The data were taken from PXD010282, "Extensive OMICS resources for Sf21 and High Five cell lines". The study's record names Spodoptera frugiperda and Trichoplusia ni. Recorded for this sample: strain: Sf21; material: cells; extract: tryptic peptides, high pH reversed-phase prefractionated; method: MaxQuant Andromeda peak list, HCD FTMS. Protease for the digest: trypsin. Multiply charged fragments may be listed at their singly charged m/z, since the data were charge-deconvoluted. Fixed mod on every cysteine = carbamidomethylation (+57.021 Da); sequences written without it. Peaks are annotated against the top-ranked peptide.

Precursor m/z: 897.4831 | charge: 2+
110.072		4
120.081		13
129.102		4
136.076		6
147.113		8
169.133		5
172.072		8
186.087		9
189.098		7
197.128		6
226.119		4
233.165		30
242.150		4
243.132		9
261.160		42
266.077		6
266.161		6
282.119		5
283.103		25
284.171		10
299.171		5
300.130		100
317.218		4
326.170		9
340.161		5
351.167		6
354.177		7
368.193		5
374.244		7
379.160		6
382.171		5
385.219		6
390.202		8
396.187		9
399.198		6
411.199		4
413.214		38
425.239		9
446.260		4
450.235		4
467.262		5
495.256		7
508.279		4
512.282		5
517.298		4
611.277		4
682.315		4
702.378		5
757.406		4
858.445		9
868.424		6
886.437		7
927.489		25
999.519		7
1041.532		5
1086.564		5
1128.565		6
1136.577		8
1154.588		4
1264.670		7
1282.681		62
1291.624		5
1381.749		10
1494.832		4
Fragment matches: {"y1 +K": 147.113, "y2 +H": 284.171, "y6": 757.406, "y7 +T": 858.445, "y9 +EV": 1086.564, "y11 +PV": 1282.681, "y12 +V": 1381.749, "y13 +I": 1494.832, "b2 +NG": 172.072, "b3 +Q": 300.130, "b4 +I": 413.214, "b5 +V": 512.282, "y1-18": 129.102, "y2-18": 266.161, "y11-18": 1264.670, "b3-18": 282.119, "b3-17": 283.103, "b4-17": 396.187, "b5-17": 495.256, "a4": 385.219, "int(VP-28)": 169.133, "int(GQ)": 186.087, "int(VP)": 197.128, "int(QI)": 242.150, "int(GQI)": 299.171, "int(PVE)": 326.170, "int(VPVE)": 425.239, "immonium H": 110.072}
Candidates, best first:
- NGQIVPVEVTCSLIHK (0.99)
Monoisotopic mass: 1792.9506 Da
Share of listed intensity explained: 57%
Backbone bonds with an ion: 9 of 15
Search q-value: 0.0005
Observed mass: 1792.952 Da
Residues whose order the peaks leave open: N1-G2, P6-V7, E8-V9, C11-I14